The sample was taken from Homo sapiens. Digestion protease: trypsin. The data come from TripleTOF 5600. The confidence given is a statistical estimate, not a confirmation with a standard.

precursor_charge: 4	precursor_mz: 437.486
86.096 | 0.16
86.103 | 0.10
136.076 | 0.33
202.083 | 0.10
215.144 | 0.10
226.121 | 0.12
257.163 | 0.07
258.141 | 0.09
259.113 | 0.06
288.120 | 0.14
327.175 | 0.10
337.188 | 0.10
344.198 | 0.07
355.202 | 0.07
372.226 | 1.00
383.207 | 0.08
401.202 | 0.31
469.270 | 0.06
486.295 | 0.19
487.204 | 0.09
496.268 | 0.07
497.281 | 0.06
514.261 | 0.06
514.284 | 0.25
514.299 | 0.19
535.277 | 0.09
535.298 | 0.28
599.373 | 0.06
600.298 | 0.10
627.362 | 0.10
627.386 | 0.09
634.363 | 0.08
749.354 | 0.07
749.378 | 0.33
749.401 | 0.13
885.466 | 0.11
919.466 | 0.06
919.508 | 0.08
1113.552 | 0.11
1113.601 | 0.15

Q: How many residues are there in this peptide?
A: It contains 16 residues.

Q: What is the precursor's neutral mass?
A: M = (m/z − 1.00728) × 4 = 1745.915 Da.

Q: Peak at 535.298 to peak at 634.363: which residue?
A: Observed 99.065, residue mass 99.068, matched to valine (V).

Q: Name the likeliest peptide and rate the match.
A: ITADLLSNGIDVYPQK
How sure: 0.99

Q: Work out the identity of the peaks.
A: y3 = 372.23, y4 = 535.30, y5 = 634.36, y6 = 749.38, b4 = 401.20, b5 = 514.28, b6 = 627.36, b9 = 885.47, y2-NH3 = 258.14, y3-NH3 = 355.20, b5-H2O = 496.27, a5 = 486.30, a6 = 599.37, internal SN = 202.08, internal TAD = 288.12, immonium L/I = 86.10, immonium Y = 136.08

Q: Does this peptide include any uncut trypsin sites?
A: Zero missed sites.

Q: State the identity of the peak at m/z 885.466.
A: The ion b9 gives the peak at m/z 885.466; it corresponds to the first 9 residues (ITADLLSNG), charge 1+.

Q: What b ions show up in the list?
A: b4, b5, b6 and b9.

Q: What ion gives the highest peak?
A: Peak at m/z 372.226, assigned y3: the last 3 residues (PQK), charge 1+.